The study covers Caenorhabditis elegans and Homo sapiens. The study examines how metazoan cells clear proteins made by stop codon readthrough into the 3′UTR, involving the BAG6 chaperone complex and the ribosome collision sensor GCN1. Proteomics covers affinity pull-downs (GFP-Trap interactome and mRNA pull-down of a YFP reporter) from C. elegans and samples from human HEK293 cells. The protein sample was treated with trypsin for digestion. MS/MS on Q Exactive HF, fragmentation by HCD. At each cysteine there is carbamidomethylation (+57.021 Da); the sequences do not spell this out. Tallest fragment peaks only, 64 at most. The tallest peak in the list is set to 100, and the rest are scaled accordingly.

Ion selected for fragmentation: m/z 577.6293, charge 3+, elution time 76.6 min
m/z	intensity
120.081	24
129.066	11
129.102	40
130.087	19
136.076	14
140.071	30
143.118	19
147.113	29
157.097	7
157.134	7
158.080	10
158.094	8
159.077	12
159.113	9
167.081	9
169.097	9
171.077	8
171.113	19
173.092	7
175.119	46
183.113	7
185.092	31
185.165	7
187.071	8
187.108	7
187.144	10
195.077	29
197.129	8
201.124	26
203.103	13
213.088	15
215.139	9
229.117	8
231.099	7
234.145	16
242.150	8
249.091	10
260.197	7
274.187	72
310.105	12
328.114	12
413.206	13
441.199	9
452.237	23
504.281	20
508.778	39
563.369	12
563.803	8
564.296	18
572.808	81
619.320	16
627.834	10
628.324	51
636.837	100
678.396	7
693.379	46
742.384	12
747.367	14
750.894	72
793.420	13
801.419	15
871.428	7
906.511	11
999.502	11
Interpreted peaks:
158.094: y1-NH3
175.119: y1
201.124: int(DL-CO)
203.103: a2
213.088: b2-H2O
229.117: int(DL)
231.099: b2
242.150: int(LQ)
274.187: y2
328.114: b3-H2O
441.199: b4-H2O
452.237: y7++
504.281: y4
508.778: y8++
563.803: y9-H2O++
564.296: y9-NH3++
572.808: y9++
627.834: y10-H2O++
628.324: y10-NH3++
636.837: y10++
693.379: y11++
742.384: y12-NH3++
747.367: y6
750.894: y12++
801.419: y13++
Hits:
#1 ETDLQQLRNETEVR (confidence 99%)
Elemental formula: C70H119N23O28; Precursor error: +3.8 ppm; Intensity explained: 58%; Backbone bonds with an ion: 11 of 13; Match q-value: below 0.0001; Protein's organism: Caenorhabditis elegans; Precursor neutral mass: 1729.866 Da; Residues the ladder does not order: N9-E10, T11-E12